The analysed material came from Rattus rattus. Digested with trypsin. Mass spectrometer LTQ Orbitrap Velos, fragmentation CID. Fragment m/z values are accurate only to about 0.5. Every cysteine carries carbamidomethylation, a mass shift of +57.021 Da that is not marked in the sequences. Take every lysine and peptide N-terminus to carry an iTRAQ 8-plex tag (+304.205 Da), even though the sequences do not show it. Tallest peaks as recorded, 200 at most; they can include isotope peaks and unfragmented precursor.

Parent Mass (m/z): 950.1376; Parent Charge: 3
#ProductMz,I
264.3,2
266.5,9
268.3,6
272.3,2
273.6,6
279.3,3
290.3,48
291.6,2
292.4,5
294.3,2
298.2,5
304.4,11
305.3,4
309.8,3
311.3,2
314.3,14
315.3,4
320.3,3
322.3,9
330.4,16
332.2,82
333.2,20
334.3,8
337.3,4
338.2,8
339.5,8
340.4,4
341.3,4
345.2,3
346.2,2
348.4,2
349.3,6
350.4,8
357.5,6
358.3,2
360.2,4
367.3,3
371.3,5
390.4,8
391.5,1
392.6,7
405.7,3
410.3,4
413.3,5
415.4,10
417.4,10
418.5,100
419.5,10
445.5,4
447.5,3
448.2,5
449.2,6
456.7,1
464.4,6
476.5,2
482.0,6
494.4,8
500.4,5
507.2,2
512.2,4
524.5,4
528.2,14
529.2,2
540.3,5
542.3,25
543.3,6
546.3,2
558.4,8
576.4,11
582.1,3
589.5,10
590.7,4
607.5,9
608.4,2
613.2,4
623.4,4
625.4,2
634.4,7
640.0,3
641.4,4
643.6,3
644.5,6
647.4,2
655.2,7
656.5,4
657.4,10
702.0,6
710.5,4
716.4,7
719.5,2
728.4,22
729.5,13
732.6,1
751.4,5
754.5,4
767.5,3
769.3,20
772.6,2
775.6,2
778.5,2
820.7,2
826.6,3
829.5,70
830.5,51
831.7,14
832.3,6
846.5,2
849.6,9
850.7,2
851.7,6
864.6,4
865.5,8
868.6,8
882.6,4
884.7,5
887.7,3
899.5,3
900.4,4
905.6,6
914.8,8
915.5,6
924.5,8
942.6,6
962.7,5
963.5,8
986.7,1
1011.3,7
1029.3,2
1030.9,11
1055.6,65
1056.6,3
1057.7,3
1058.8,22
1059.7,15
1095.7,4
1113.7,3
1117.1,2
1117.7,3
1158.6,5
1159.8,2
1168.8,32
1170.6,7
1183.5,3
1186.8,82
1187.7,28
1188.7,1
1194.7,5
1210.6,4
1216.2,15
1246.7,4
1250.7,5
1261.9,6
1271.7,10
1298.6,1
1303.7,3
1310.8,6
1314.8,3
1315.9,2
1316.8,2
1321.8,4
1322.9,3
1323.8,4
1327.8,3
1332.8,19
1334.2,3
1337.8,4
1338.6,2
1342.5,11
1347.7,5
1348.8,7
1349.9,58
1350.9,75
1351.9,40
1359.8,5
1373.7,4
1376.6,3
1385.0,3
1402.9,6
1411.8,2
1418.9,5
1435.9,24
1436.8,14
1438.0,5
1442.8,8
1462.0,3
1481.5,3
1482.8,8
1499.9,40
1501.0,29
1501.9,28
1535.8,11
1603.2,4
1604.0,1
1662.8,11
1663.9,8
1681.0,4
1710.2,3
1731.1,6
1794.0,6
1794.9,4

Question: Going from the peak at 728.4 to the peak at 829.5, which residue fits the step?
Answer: The spacing of 101.1 matches threonine (T), whose residue mass is 101.0.

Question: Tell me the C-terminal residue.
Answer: Arginine (R)

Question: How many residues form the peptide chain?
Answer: Length: 22 residues.

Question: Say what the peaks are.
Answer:
y2 +DR: 290.3
y4 +HD: 542.3
y5 +D: 657.4
y6 +A: 728.4
y7 +T: 829.5
y7^2+: 415.4
y8 +L: 942.6
y9 +L: 1055.6
y10 +L: 1168.8
y12 +SM[Oxidation]: 1402.9
y12^2+: 702.0
y13 +P: 1499.9
y14 +Y: 1662.8
y21^2+: 1216.2
b1 +L: 418.5
b3 +PE: 644.5
b8: 1186.8
b9 +Y: 1349.9
b12 +PSM[Oxidation]: 1681.0
b13 +L: 1794.0
y8-18: 924.5
b9-17: 1332.8
b7 or y18-18^2+: 1058.8
b1 isotope: 419.5
y4 isotope: 543.3
y6 isotope: 729.5
y9 isotope: 1056.6
b8 isotope: 1187.7
y13 isotope: 1501.0
y14 isotope: 1663.9
b13 isotope: 1794.9

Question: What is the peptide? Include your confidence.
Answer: LPEADDIQYPSM[Oxidation]LLLTADHDDR
Confidence: 0.99

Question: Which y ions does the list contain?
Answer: y2, y4, y5, y6, y7, y8, y9, y10, y12, y13, y14 and y21.

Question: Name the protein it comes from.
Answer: Prolyl endopeptidase (Prep, O70196, Rattus norvegicus), residues 622 to 643.

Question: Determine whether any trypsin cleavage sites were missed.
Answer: None.

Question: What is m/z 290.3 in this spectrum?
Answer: m/z: 290.3 | Ion: y2 | Description: the last 2 residues (DR), charge 1+